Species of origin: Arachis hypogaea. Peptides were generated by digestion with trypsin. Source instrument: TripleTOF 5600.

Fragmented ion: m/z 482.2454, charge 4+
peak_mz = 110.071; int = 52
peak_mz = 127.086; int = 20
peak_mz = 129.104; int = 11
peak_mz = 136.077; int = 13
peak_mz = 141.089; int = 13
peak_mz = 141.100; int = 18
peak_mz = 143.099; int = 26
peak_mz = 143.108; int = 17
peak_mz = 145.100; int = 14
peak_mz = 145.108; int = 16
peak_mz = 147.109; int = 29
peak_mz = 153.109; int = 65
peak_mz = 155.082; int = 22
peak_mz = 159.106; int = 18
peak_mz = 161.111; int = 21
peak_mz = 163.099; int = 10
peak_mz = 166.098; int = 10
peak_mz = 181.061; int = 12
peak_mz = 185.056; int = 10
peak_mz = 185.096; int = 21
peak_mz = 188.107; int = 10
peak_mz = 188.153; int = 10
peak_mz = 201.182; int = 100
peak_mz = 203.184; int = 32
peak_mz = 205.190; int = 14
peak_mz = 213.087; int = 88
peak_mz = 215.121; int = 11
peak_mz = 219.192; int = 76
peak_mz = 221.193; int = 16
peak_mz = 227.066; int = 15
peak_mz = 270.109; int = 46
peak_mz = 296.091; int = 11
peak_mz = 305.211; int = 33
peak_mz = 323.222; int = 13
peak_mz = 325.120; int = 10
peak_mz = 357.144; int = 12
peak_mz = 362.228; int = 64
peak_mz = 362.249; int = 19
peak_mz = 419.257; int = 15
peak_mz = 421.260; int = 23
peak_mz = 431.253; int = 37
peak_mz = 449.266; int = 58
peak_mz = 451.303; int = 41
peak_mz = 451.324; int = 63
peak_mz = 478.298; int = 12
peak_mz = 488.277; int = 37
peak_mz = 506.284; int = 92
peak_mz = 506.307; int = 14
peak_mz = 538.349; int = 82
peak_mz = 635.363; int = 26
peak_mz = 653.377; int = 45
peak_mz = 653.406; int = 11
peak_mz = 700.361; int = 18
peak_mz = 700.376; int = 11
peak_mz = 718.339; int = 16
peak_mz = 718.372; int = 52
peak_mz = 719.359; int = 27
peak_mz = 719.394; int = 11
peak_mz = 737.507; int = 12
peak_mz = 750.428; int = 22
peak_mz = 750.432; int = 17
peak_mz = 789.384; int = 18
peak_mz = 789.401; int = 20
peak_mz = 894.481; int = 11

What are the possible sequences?
#1 (+304.21)-GSGPDAQDSGPDSK(+304.21) 99%

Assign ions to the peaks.
506.28	b_3
538.35	y_2
362.23	b_1
451.32	y_1
449.27	b_2
718.37	b_5
270.11	int GPD
653.38	y_3
431.25	b_2-H2O
488.28	b_3-H2O
305.21	intact tag
635.36	y_3-H2O
789.40	b_6
700.36	b_5-H2O
750.43	y_4
478.30	a_3
894.48	y_6

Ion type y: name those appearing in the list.
y1, y2, y3, y4 and y6.

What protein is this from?
Uncharacterized protein (Ahy_A07g037359, A0A445CIH8), residues 405 to 418.